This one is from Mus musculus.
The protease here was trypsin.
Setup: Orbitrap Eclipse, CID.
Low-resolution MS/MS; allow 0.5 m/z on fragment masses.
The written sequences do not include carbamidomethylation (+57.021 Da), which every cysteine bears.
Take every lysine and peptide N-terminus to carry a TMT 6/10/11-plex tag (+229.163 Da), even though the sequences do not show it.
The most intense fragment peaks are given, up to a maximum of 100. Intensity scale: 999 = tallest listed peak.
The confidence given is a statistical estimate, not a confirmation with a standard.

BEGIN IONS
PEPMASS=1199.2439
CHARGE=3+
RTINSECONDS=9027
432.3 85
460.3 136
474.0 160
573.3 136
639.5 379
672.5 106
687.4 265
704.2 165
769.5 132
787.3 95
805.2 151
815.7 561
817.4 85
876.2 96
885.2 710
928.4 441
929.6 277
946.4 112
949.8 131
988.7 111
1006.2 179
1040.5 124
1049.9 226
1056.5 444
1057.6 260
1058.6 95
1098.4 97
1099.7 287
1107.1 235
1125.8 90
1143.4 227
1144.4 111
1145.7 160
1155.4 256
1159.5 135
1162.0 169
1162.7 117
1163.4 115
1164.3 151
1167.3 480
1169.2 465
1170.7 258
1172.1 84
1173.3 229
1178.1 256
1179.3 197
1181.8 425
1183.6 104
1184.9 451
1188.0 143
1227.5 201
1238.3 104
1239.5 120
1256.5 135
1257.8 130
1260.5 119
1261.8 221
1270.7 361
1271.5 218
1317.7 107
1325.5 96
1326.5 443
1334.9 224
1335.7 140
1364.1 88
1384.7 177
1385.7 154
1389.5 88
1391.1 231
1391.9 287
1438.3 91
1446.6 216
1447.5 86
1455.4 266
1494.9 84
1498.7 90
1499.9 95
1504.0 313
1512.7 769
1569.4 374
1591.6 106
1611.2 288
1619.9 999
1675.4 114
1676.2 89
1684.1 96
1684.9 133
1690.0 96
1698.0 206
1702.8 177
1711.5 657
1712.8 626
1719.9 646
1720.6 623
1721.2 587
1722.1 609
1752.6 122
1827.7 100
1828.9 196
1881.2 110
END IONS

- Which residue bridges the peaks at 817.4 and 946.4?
  A residue mass of 129.0, that of glutamate (E), matches the observed gap of 129.0.

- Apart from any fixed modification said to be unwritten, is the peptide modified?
  No modifications to list.

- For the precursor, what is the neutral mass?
  With 1.00728 as the proton mass, (m/z − 1.00728) × 3 = 3594.710 Da.

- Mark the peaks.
  1512.7 -> y25++; 885.2 -> y14++; 1711.5 -> b27++; 1056.5 -> b7+; 928.4 -> b6+; 639.5 -> y10++; 1270.7 -> y21++; 929.6 -> b6+ isotope; 1455.4 -> y24++; 687.4 -> b4+; 1057.6 -> b7+ isotope; 1170.7 -> y19++; 1391.1 -> y23++; 1143.4 -> b8+; 1049.9 -> y17++; 1334.9 -> y22++; 1227.5 -> y20++; 1006.2 -> y16++; 1384.7 -> b10+; 1385.7 -> b10+ isotope; 460.3 -> b2+; 573.3 -> b3+; 1159.5 -> y9-NH3+; 1256.5 -> b9+; 769.5 -> y12++; 949.8 -> y15++; 1239.5 -> b9-NH3+; 1260.5 -> y10-NH3+; 946.4 -> y7+; 1144.4 -> b8+ isotope; 1591.6 -> y13-NH3+; 1827.7 -> b14+; 1325.5 -> b21++ or y22-H2O++; 1499.9 -> b11+ isotope; 1498.7 -> b11+; 1389.5 -> y11-NH3+; 817.4 -> y6+; 432.3 -> y3+ or a2+

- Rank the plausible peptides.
  ETLNQLQSLQNSLECAMETTEEQTRQER (high)

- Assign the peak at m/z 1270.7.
  It is y21++ at m/z 1270.7: the last 21 residues (SLQNSLECAMETTEEQTRQER), charge 2+.

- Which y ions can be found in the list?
  y6, y7, y10, y12, y14, y15, y16, y17, y19, y20, y21, y22, y23, y24 and y25.

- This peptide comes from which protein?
  N-terminal EF-hand calcium-binding protein 1 (Necab1, Q8BG18), residues 138 to 165.